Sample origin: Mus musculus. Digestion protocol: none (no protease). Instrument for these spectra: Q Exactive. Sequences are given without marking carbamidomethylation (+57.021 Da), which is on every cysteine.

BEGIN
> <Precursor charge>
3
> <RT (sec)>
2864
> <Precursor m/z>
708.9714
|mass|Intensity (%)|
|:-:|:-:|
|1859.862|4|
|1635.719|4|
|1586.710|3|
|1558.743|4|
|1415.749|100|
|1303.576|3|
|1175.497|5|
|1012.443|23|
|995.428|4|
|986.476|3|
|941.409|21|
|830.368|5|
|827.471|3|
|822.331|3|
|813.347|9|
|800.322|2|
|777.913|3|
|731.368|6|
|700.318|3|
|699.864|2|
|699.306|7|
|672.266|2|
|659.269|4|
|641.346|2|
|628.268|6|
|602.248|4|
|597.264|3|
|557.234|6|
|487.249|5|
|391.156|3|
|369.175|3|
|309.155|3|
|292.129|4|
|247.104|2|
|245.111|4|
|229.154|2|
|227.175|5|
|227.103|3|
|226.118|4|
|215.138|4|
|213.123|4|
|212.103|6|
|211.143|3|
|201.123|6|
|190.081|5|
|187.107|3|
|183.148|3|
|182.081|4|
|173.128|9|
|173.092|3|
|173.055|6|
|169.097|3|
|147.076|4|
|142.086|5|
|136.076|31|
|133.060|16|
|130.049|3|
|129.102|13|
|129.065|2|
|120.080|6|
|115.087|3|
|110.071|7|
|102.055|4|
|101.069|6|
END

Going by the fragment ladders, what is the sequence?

Charge 3+ and m/z 708.9714 put the neutral mass of the precursor at 2123.892 Da.

Series: y; read from: C-terminus; start: water plus a proton (19.018):
y1 133.060: +114.042 = N
y2 190.081: +57.021 = G
y3 247.104: +57.023 = G
y5 391.156: +144.052 = maybe G + S; order not shown
y7 602.248: +211.092 = maybe N + P; order not shown
y8 659.269: +57.021 = G
y9 822.331: +163.062 = Y
How far from the last y ion to MH+? 1302.57 = a gap (residues unknown)

From a start of one proton (1.007), the b ions read from the N-terminal end:
b1 142.086: +141.079 = V with the terminal +42.01
b? 557.234: +415.148 = a gap (residues unknown)
b? 628.268: +71.034 = A
b? 699.306: +71.038 = A
b? 813.347: +114.041 = N
b? 941.409: +128.062 = Q
b? 1012.443: +71.034 = A
b? 1175.497: +163.054 = Y

Across the two ladders, b 1175.497 to the complement of y 822.331: 128.08 = Q

That gives (ac)-V<gap 415.148>AANQAYQYG<gap 211.092><gap 144.052>GGN; these steps do not settle the rest.

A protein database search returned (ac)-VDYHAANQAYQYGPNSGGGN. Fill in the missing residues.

Gap 415.148 -> DYH (415.149)
Gap 211.092 -> PN (211.096)
Gap 144.052 -> SG (144.053)
Peptide mass: 2123.893 Da (calculated).

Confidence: 99%
Annotation: Imm-H at 110.071, y1 at 133.060, Imm-Y at 136.076, b1 at 142.086, y2-NH3 at 173.055, y2 at 190.081, y3 at 247.104, y5 at 391.156, b4 at 557.234, y7 at 602.248, b5 at 628.268, y8 at 659.269, b6 at 699.306, b7 at 813.347, y9 at 822.331, b8 at 941.409, b9-NH3 at 995.428, b9 at 1012.443, b10 at 1175.497, b11 at 1303.576